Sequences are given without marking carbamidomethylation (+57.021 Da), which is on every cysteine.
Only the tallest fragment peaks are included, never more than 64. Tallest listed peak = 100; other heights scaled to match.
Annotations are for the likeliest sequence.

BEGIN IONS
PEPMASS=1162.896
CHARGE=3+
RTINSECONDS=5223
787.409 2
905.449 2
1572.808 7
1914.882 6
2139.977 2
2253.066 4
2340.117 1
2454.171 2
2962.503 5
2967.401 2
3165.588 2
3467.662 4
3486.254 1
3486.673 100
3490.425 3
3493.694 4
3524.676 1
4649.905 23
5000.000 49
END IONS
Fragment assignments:
3486.673 → p+
1572.808 → y15+
1914.882 → b18+
2253.066 → b22+
2454.171 → y24+
2139.977 → b21+
905.449 → y8+
2967.401 → y28+
2340.117 → b23+
Shortlist: {"GYSVLGWNRPGFGESSGYPGALSEINSIDAVMR": "low"}
Observed mass: 3485.666 Da

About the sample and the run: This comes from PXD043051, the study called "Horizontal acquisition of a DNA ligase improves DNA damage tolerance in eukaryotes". The biological material was derived from Adineta vaga. Experimental condition: material: whole animal soluble protein extract. Protease: trypsin. Instrument | timsTOF Pro.